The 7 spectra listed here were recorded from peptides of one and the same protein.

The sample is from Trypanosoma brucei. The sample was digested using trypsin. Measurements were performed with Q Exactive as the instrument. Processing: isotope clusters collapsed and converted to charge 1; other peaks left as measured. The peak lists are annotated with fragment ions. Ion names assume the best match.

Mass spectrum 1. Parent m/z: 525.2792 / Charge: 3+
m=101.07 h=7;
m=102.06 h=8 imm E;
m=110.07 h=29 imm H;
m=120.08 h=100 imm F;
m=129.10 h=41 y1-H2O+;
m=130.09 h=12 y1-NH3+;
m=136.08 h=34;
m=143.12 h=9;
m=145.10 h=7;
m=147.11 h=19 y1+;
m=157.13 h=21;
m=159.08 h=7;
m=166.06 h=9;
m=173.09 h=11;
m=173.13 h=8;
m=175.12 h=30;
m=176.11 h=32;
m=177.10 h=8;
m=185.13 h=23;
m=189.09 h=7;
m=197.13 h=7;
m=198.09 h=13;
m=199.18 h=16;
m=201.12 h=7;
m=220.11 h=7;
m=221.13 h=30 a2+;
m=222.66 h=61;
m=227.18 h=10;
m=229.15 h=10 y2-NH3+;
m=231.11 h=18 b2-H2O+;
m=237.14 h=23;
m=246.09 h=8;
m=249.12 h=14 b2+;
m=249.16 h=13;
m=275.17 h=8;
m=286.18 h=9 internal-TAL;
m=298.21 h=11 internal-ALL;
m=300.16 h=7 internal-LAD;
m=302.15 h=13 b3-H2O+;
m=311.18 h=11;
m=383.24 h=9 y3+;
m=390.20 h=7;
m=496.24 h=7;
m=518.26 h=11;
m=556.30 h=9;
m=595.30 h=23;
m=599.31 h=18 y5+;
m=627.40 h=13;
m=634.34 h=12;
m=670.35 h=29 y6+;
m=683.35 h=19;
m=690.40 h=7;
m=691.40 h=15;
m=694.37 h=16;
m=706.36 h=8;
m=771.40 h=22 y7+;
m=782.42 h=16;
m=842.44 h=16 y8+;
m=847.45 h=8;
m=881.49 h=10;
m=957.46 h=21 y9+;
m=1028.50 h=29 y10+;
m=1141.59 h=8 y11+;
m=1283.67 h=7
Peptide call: FTALLADATASEHVK
Match confidence: near certain
Could also be: -

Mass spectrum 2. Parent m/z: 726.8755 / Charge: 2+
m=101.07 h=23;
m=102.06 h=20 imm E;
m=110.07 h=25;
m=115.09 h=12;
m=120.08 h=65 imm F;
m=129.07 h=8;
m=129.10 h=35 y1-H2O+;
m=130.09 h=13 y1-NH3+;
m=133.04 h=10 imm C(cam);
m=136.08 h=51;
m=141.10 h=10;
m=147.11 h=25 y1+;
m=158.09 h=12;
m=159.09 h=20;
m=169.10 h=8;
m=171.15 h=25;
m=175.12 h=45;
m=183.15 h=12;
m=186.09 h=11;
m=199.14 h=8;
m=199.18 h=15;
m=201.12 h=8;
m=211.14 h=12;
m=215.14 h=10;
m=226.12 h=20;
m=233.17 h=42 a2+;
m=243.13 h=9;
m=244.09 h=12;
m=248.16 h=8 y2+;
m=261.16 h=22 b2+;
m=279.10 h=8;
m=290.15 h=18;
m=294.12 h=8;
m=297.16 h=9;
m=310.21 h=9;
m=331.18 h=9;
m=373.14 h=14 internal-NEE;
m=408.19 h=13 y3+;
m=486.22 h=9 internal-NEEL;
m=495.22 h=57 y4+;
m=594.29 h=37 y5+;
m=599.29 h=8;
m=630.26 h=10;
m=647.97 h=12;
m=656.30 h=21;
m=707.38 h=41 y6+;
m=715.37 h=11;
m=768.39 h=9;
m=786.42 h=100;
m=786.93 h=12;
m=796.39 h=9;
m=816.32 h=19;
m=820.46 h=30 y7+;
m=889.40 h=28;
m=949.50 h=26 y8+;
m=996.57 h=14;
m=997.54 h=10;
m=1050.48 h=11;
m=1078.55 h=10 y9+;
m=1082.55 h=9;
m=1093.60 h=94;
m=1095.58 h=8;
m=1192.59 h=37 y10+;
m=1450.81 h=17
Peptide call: IFNEELLVSC[+57.0215]TK
Match confidence: near certain
Could also be: -

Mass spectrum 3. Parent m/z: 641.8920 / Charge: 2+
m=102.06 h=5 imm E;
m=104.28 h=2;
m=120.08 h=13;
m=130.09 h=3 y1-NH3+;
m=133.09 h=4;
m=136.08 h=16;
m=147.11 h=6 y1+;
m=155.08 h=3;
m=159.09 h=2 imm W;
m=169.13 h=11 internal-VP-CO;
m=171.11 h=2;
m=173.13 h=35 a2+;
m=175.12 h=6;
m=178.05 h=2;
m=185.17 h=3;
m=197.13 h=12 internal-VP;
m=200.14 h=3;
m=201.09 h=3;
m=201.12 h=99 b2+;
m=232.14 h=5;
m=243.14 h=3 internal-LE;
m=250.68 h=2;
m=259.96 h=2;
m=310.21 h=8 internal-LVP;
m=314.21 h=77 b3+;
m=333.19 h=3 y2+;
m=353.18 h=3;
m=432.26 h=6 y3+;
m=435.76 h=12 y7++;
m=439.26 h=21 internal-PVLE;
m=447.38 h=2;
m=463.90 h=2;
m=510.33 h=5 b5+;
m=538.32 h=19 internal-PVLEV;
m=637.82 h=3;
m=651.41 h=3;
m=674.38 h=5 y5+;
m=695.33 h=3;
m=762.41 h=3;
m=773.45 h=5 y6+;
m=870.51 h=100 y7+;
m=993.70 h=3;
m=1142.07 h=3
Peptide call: SLLVPVLEVWK
Match confidence: near certain
Could also be: -

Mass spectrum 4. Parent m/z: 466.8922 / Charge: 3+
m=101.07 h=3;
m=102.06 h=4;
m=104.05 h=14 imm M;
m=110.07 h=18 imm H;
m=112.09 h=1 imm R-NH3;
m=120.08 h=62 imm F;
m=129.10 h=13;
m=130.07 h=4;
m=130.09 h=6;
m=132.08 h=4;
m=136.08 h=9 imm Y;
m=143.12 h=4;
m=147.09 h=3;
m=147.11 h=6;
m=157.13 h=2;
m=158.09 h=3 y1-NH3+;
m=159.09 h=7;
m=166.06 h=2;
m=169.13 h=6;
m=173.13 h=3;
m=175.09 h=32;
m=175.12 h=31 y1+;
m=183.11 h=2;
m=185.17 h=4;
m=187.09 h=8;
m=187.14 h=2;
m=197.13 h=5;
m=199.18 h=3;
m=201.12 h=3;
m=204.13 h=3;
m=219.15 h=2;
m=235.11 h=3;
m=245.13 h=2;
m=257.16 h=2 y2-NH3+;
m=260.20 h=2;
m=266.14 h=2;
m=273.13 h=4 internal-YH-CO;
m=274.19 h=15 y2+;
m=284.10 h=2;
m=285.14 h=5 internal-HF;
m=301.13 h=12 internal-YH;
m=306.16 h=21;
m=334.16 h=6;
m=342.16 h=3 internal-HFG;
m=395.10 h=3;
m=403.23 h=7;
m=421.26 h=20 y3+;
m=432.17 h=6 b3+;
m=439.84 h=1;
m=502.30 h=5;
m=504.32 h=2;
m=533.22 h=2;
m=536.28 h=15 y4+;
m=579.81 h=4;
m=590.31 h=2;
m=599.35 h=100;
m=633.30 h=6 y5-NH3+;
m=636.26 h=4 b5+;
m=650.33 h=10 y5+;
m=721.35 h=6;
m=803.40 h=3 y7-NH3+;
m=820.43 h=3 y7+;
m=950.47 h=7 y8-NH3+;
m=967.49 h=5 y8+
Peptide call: MYHFGLNDFVR
Match confidence: near certain
Could also be: -

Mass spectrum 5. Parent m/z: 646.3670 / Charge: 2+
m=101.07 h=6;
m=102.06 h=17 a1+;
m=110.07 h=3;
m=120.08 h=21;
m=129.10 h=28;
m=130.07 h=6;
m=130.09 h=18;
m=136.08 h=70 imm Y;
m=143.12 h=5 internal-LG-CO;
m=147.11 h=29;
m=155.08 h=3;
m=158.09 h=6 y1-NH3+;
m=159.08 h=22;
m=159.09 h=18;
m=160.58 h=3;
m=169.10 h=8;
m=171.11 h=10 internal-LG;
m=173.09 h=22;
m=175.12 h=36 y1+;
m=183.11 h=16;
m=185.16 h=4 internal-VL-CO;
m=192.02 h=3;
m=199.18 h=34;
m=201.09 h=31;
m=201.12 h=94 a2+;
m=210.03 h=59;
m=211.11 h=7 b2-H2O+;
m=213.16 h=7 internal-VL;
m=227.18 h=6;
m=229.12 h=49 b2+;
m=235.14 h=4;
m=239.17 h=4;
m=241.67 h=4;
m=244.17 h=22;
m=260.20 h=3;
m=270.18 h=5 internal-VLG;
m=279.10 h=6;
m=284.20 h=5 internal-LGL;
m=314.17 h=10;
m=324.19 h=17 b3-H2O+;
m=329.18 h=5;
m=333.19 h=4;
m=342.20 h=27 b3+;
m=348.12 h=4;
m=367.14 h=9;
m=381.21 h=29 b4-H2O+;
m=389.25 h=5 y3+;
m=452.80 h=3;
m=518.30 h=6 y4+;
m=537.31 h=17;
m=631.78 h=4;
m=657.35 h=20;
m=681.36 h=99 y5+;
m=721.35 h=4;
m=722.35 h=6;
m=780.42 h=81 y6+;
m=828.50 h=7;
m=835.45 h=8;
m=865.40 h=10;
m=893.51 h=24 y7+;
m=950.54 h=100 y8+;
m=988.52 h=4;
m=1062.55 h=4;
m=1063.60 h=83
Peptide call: EVLGLVYETLR
Match confidence: near certain
Could also be: -

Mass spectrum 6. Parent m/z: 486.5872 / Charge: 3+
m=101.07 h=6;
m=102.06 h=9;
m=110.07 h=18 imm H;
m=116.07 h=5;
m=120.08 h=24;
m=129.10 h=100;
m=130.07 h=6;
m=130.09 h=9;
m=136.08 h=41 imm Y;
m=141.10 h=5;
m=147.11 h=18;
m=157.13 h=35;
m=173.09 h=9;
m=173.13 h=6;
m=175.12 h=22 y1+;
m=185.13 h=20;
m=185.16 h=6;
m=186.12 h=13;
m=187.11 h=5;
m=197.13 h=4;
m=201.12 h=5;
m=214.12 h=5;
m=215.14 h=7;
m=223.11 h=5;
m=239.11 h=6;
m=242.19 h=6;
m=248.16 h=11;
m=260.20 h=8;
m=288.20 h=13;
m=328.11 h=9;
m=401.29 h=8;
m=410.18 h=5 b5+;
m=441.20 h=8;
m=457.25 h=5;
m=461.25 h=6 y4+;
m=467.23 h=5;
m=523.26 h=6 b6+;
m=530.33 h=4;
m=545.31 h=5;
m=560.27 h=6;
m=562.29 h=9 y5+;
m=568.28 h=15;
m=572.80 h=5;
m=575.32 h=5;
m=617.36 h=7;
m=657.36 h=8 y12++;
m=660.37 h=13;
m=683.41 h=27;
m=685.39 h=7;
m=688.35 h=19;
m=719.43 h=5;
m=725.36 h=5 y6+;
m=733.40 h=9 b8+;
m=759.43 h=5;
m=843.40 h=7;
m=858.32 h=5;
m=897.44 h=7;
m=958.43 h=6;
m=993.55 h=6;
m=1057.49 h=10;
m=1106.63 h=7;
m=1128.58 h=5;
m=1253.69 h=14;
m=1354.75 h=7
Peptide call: SGGAHIPLYTNATR
Match confidence: near certain
Could also be: -

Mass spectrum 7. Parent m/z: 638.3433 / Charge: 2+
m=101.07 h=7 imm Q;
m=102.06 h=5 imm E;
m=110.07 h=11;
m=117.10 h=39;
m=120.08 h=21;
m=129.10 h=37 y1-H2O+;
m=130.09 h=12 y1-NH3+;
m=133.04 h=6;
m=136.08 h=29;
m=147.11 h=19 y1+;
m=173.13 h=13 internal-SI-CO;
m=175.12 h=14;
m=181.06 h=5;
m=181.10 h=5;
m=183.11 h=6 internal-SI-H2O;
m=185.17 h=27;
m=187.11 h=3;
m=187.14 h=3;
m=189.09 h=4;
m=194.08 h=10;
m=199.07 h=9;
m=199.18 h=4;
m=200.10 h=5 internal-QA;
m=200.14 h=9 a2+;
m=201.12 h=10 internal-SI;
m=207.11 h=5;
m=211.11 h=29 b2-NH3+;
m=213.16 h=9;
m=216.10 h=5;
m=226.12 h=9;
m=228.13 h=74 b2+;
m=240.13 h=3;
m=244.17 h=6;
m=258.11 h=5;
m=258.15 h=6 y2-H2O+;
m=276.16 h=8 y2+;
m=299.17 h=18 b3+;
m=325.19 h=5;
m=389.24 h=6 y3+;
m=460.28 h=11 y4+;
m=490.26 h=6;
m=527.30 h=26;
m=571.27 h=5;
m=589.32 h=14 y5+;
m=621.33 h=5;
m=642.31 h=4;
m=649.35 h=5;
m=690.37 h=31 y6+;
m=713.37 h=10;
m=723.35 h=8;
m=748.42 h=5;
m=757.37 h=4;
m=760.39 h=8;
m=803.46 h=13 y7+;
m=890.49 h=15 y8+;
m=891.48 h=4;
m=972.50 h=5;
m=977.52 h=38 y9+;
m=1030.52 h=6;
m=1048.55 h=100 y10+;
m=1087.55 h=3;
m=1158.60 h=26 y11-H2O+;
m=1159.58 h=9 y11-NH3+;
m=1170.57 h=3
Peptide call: VQASSITEALEK
Match confidence: near certain
Could also be: -

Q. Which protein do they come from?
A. Cytoplasmic dynein 2 heavy chain 1 (Tb11.02.0030, Q386R7).